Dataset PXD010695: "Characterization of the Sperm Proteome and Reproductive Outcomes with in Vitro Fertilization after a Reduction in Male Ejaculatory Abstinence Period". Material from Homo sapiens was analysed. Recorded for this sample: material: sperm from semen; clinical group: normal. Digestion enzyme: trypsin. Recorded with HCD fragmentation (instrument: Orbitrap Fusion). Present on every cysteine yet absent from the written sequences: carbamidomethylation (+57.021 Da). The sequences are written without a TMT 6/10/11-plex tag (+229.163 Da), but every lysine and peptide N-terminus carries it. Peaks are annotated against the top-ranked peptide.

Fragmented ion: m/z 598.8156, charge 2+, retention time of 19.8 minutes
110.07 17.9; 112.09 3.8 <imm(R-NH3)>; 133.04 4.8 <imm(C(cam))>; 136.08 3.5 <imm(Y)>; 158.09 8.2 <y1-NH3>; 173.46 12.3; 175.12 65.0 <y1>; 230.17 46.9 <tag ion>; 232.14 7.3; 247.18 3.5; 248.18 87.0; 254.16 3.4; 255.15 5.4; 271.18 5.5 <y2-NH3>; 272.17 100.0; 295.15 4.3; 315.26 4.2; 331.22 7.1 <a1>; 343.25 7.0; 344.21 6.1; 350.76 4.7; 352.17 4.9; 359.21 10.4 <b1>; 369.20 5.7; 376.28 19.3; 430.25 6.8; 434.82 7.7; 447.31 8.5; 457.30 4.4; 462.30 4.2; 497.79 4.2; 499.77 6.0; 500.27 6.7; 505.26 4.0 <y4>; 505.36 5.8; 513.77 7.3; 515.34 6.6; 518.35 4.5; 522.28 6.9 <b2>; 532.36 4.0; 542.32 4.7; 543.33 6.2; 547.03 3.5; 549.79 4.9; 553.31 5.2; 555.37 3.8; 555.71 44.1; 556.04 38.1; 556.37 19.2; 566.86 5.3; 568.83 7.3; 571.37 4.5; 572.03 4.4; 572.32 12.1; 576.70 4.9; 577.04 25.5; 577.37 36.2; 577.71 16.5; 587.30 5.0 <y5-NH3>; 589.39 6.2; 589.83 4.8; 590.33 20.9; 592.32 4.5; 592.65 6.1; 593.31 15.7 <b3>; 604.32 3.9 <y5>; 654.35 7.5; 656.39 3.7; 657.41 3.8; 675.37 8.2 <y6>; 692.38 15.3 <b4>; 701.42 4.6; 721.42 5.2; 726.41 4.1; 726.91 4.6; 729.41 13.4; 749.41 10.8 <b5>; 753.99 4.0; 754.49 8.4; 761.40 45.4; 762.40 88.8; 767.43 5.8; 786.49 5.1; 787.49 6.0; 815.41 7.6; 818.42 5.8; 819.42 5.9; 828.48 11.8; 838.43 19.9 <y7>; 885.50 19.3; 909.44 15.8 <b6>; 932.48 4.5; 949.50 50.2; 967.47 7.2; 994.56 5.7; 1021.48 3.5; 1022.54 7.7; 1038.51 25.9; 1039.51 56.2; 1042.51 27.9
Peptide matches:
- EYAVGCLR	highly likely
Modified residues: only the fixed ones
Formula: C49[13C]4H86N13[15N]O15S
Monoisotopic mass: 1195.6222 Da
Precursor mass error: -4.7 ppm
Matched intensity: 19%
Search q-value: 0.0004
From protein: Phosphatidylinositol 4,5-bisphosphate 3-kinase catalytic subunit beta isoform (PIK3CB, P42338)
Residues: 621-628
Organism: Homo sapiens
Measured neutral mass: 1195.617 Da